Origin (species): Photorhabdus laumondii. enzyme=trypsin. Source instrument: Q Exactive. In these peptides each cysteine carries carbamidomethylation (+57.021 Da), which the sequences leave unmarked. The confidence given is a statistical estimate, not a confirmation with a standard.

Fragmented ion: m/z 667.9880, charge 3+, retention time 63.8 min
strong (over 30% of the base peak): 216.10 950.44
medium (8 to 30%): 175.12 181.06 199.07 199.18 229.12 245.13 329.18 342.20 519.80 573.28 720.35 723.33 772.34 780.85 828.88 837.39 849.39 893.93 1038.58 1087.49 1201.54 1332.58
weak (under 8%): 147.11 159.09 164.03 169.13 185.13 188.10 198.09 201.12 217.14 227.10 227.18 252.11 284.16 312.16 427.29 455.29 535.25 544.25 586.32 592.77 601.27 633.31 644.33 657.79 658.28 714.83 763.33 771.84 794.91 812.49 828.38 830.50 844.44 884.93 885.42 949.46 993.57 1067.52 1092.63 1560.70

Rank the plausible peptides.
1) SQLIDIMNHTEFPWDR - 0.99

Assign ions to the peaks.
159.09 is immonium W; 175.12 is y1; 188.10 is a2; 198.09 is b2-H2O; 199.07 is b2-NH3; 199.18 is int LI-CO; 201.12 is int ID-CO; 216.10 is b2; 217.14 is int IM-CO; 227.18 is int LI; 229.12 is int ID; 245.13 is int IM; 252.11 is int NH; 312.16 is b3-NH3; 329.18 is b3; 342.20 is int LID; 455.29 is int LIDI; 535.25 is y8-H2O²⁺; 544.25 is y8²⁺; 573.28 is y4; 592.77 is y9-NH3²⁺; 601.27 is y9²⁺; 657.79 is y10-H2O²⁺; 658.28 is y10-NH3²⁺; 714.83 is y11-NH3²⁺; 720.35 is y5; 723.33 is y11²⁺; 771.84 is y12-H2O²⁺; 772.34 is y12-NH3²⁺; 780.85 is y12²⁺; 828.38 is y13-H2O²⁺; 828.88 is y13-NH3²⁺; 837.39 is y13²⁺; 849.39 is y6; 884.93 is y14-H2O²⁺; 885.42 is y14-NH3²⁺; 893.93 is y14²⁺; 949.46 is y15-NH3²⁺; 950.44 is y7; 1087.49 is y8; 1201.54 is y9; 1332.58 is y10; 1560.70 is y12

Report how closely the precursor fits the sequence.
+0.4 ppm, based on a calculated m/z of 667.9878.